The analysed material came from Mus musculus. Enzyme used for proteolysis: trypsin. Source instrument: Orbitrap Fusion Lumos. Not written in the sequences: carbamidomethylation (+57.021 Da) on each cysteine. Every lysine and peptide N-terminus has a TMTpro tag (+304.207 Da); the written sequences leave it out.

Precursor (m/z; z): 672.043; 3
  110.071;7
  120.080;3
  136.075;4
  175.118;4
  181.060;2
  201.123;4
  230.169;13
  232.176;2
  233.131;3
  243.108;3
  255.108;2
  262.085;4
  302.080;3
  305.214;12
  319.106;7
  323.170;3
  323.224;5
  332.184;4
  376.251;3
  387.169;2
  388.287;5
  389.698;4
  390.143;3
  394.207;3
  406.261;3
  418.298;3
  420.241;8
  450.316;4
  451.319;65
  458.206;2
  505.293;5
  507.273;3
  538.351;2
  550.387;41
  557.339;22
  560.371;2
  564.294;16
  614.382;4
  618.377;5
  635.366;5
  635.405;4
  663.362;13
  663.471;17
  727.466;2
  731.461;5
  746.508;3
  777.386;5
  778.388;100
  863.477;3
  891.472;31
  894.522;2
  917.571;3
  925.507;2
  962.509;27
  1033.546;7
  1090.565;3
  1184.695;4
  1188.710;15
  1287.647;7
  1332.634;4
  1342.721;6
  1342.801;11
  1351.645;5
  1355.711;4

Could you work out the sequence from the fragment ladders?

The precursor is at m/z 672.043, its charge is 3+, and its neutral mass is 2013.107 Da.

y ions, from the C-terminus, starting at water plus a proton (19.018):
y1 451.319: +432.301 = K(+304.21)
y2 550.387: +99.068 = V
y3 663.471: +113.084 = L/I
Last y ion to MH+: 1350.64 = a gap that this step does not resolve

b series, reading in from the N-terminus, initial value a proton (1.007):
b1 420.241: +419.234 = D with the terminal +304.21
b2 507.273: +87.032 = S
b3 564.294: +57.021 = G
b4 663.362: +99.068 = V
b5 778.388: +115.026 = D
b6 891.472: +113.084 = L/I
b7 962.509: +71.037 = A
b8 1033.546: +71.037 = A
b9 1090.565: +57.019 = G
b11 1351.645: +261.080 = a gap that could be C(+57.02) + T, or M(+15.99) + N
Gap from the last b ion to MH+ - H2O: 644.46 = a gap that this step does not resolve

Combined: DSGVDLAAG[261.080]LVK. These steps give only the mass of each gap. Each L may be isoleucine.

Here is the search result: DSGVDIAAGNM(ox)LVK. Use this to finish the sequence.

261.080 Da is NM(ox), whose residues add up to 261.078.
Whole peptide: calculated 2013.106 Da, measured 2013.107.

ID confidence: 99%
Marked peaks: y1+ +K at 451.319, y2+ +V at 550.387, y3+ +L at 663.471, b1+ +D at 420.241, b2+ +S at 507.273, b3+ +G at 564.294, b4+ +V at 663.362, b5+ +D at 778.388, b6+ +I at 891.472, b7+ +A at 962.509, b8+ +A at 1033.546, b9+ +G at 1090.565, b11+ +NM(ox) at 1351.645, y4-CH4SO+ at 746.508, y6-CH4SO+ at 917.571, b11-CH4SO+ at 1287.647, a4+ at 635.366, a6+ at 863.477, int AGN at 243.108, int NM(ox) at 262.085, int GNM(ox) at 319.106, int AGNM(ox) at 390.143, whole tag at 305.214